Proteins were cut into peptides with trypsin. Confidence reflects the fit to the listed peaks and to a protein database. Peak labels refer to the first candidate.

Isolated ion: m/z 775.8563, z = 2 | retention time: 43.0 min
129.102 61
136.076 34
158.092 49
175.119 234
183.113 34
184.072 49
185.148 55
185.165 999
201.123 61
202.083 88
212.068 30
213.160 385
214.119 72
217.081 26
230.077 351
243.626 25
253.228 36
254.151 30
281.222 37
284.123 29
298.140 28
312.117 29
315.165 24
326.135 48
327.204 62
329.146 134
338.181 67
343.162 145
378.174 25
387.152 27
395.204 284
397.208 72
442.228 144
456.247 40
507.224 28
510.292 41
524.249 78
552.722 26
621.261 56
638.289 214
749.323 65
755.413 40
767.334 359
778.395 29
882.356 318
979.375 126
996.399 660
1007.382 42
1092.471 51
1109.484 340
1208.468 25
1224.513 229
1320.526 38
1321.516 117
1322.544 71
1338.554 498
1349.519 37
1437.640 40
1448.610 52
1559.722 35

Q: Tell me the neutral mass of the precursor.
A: In daltons, 1549.698, from (m/z − 1.00728) × 2.

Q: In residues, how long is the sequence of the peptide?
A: Its length is 13 residues.

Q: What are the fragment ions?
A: 175.119 [y_1], 338.181 [y_2], 395.204 [y_3], 524.249 [y_4], 638.289 [y_5], 767.334 [y_6], 882.356 [y_7], 996.399 [y_8], 1109.484 [y_9], 1224.513 [y_10], 1338.554 [y_11], 1437.640 [y_12], 213.160 [b_2], 327.204 [b_3], 442.228 [b_4], 158.092 [y_1-NH3], 378.174 [y_3-NH3], 507.224 [y_4-NH3], 621.261 [y_5-NH3], 749.323 [y_6-H2O], 979.375 [y_8-NH3], 1092.471 [y_9-NH3], 1320.526 [y_11-H2O], 1321.516 [y_11-NH3], 185.165 [a_2], 202.083 [internal-ND-CO], 214.119 [internal-VN], 230.077 [internal-ND], 329.146 [internal-VND], 343.162 [internal-NDL], 136.076 [imm. Y]

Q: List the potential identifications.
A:
  LVNDLNDENEGYR (prob. 99%)

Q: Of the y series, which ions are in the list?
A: y1, y2, y3, y4, y5, y6, y7, y8, y9, y10, y11 and y12.

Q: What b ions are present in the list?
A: b2, b3 and b4.

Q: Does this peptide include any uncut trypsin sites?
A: No missed cleavages.